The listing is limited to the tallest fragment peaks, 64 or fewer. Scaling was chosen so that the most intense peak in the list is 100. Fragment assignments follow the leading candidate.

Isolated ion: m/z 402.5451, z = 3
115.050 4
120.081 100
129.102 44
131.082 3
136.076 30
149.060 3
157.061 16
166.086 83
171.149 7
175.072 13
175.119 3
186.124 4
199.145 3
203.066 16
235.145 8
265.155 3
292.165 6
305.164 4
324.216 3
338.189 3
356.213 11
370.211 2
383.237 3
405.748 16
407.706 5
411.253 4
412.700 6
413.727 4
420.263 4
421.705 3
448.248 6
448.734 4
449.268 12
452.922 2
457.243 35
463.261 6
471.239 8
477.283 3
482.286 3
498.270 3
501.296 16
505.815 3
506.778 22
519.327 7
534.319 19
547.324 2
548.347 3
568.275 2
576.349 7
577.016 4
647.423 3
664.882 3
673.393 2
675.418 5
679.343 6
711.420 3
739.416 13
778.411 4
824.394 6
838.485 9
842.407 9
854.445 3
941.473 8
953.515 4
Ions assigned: [(166.086, "y1"), (265.155, "y2"), (203.066, "b2"), (679.343, "b6"), (842.407, "b7"), (421.705, "b7^2"), (941.473, "b8"), (471.239, "b8^2"), (824.394, "b7-H2O"), (412.700, "b7-H2O^2"), (175.072, "a2"), (171.149, "int VV-CO"), (186.124, "int KG"), (199.145, "int VV"), (292.165, "int YK"), (477.283, "int YKGK"), (120.081, "F immonium"), (136.076, "Y immonium")]
Candidates, best first:
- SDYKGKYVVF (high, 99%)
Modified residues: none; Formula: C58H84N12O16; Precursor error: +0.5 ppm; Matched intensity: 48%; Bonds covered: 5 of 9; Protein: Peroxiredoxin-1 (PRDX1, Q06830); Species: Homo sapiens; Order not shown by the fragments: S1-D2, Y3-K6

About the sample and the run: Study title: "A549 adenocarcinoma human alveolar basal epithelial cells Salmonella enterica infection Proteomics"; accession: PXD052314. Species listed for the study: Escherichia coli and Homo sapiens. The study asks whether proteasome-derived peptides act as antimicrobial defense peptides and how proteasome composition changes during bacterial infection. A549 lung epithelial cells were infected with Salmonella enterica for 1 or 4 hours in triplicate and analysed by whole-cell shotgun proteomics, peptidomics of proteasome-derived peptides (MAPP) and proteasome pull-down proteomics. Sample conditions: strain: A549; material: cells. These are peptides measured without any protease digest. Instrument and fragmentation method: Orbitrap Exploris 480, HCD.